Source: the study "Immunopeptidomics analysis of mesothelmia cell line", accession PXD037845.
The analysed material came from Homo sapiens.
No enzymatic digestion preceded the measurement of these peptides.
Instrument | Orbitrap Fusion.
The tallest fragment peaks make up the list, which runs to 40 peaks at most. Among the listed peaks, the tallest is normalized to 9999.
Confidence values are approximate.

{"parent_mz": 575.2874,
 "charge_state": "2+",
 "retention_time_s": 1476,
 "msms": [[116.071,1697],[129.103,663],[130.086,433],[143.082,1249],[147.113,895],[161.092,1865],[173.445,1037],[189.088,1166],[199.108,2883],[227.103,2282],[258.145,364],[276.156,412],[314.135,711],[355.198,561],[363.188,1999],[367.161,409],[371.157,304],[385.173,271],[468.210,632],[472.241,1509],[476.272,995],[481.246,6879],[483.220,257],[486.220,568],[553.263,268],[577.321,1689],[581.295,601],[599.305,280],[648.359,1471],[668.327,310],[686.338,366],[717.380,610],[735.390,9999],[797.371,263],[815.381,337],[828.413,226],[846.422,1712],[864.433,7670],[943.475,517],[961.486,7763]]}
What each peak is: {"147.113": "y1 +K", "276.156": "y2 +E", "363.188": "y3 +S", "476.272": "y4 +L", "577.321": "y5 +T", "648.359": "y6 +A", "735.390": "y7 +S", "864.433": "y8 +E", "961.486": "y9 +P", "481.246": "y9++", "189.088": "b2 +ST", "129.103": "y1-H2O", "130.086": "y1-NH3", "717.380": "y7-H2O", "846.422": "y8-H2O", "943.475": "y9-H2O", "472.241": "y9-H2O++", "161.092": "a2", "258.145": "a3", "199.108": "TP internal", "227.103": "PE internal", "314.135": "PES internal", "385.173": "PESA internal", "486.220": "PESAT internal", "599.305": "PESATL internal"}
Interpretation: STPESATLSEK 0.99
Modified residues: none
Chemical formula: C47H80N12O21
Calculated mass: 1148.5561 Da
Precursor error: +3.6 ppm
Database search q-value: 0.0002
Protein: Protein Niban 2 (NIBAN2, Q96TA1)
Position in protein: 605-615
Order not shown by the fragments: S1-T2